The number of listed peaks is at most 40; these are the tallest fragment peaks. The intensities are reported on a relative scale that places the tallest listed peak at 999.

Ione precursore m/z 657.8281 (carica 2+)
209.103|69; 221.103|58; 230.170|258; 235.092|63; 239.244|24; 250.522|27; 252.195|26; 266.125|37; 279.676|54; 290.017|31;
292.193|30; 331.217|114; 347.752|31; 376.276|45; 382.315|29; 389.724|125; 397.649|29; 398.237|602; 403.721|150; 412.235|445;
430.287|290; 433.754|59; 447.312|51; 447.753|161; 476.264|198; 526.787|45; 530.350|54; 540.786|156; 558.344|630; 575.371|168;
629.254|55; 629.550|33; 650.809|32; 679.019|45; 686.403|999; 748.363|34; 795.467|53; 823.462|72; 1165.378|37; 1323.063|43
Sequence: [TMT6plex]-TVQQHAGETD
Posterior probability: 99%
Calculated monoisotopic mass: 1313.6414 Da
Precursor error: +0.2 ppm
Intensity explained: 70%
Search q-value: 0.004
Species: Homo sapiens
Observed mass: 1313.642 Da
Peptide ends: one end was not made by the enzyme
Labelled peaks: y2 +TD = 235.092, y6 = 629.254, b1 +[TMT6plex]-T = 331.217, b2 +V = 430.287, b3 +Q = 558.344, b4 +Q = 686.403, b5 +H = 823.462, b5 2+ = 412.235, b6 2+ +A = 447.753, b7 2+ +G = 476.264, b8 2+ +E = 540.786, b5-NH3 2+ = 403.721, a3 = 530.350, a5 = 795.467, int(HA) = 209.103, int(QH) = 266.125, cleaved tag = 230.170

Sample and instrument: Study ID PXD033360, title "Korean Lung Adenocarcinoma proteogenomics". Biological source: Homo sapiens. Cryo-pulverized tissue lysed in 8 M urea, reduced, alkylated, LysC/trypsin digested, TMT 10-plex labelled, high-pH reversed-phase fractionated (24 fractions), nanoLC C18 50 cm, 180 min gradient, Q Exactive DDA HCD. Conditions of this sample: material: lung tissue; clinical group: never-smoker lung adenocarcinoma without EGFR or ALK alteration; extract: tryptic peptides, high-pH reversed-phase fraction, global proteome; fraction: 12. Proteins were proteolysed with trypsin. Instrument: Q Exactive, HCD.